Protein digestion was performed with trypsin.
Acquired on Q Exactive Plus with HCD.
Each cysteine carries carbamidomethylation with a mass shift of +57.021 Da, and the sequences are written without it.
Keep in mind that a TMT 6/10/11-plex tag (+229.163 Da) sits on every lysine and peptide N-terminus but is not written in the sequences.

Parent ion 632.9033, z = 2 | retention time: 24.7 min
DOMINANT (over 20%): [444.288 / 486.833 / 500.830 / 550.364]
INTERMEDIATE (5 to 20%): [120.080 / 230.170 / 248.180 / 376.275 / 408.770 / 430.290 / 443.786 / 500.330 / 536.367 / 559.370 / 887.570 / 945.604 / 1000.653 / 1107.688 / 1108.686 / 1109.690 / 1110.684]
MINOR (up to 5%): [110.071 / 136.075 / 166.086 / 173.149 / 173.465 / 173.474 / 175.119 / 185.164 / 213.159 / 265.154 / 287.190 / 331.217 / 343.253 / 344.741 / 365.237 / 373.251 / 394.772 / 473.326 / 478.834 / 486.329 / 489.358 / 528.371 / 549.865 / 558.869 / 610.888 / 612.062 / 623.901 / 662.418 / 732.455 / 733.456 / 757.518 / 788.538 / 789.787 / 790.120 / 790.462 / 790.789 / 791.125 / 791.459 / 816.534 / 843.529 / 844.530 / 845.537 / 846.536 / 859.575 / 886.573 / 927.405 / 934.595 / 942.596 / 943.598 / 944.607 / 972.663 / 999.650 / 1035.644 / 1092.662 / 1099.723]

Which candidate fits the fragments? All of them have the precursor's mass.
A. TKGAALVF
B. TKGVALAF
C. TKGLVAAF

(A)
Matched b and y ion counts: 12 for A, 5 for B and 5 for C.

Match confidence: highly likely, 95%
Peak labels: 120.080: F immonium | 166.086: y1 | 185.164: LV-CO internal | 213.159: LV internal | 230.170: whole tag | 265.154: y2 | 331.217: b1 | 408.770: b4++ | 444.288: b5++ | 500.830: b6++ | 550.364: b7++ | 623.901: precursor-H2O++ | 788.538: a4 | 816.534: b4 | 859.575: a5 | 887.570: b5 | 934.595: y7 | 972.663: a6 | 1000.653: b6 | 1099.723: b7